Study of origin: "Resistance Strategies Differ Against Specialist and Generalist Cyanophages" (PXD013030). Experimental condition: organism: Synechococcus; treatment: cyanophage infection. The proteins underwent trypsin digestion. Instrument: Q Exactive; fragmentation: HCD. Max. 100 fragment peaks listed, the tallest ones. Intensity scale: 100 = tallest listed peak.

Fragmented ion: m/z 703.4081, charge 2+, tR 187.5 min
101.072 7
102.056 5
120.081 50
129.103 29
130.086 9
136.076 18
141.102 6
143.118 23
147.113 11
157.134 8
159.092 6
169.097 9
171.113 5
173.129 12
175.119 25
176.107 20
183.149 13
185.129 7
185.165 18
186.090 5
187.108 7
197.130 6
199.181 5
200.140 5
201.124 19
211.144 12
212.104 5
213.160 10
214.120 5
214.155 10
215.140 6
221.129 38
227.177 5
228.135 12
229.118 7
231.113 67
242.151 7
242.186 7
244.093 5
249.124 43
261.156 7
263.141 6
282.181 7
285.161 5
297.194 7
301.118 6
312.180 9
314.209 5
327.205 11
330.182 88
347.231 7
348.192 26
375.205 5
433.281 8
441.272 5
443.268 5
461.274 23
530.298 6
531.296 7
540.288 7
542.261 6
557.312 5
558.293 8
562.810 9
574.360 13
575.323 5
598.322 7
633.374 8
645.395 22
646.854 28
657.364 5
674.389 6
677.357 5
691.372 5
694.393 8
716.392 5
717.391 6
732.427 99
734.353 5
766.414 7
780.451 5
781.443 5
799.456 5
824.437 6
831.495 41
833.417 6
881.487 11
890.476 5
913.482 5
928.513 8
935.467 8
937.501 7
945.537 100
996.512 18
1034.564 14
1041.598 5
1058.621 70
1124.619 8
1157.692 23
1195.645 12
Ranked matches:
1. FTVLNVSALNSLK - 99%
PTMs: none | Monoisotopic mass: 1404.7977 Da | Intensity explained: 66% | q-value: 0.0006 | Measured neutral mass: 1404.802 Da | Cleavage: one end was not made by the enzyme | Order taken from the database: F1-T2, S11-L12
Annotated peaks:
immonium F 120.08
y1-H2O 129.10
y1-NH3 130.09
y1 147.11
internal AL-CO 157.13
internal VS-H2O 169.10
internal TV-CO 173.13
internal AL 185.13
internal VL-CO 185.17
internal VS 187.11
internal LN-CO 200.14
internal TV 201.12
internal VL 213.16
internal NV 214.12
a2 221.13
internal LN 228.14
b2-H2O 231.11
y2-H2O 242.19
b2 249.12
internal TVL 314.21
internal VLN 327.21
b3-H2O 330.18
y3 347.23
b3 348.19
a4 433.28
b4-H2O 443.27
b4 461.27
b5-H2O 557.31
b5-NH3 558.29
y5 574.36
b5 575.32
y6 645.40
b6-NH3 657.36
b6 674.39
y7 732.43
y8 831.50
b9-NH3 928.51
b9 945.54
y10-NH3 1041.60
y10 1058.62
y11 1157.69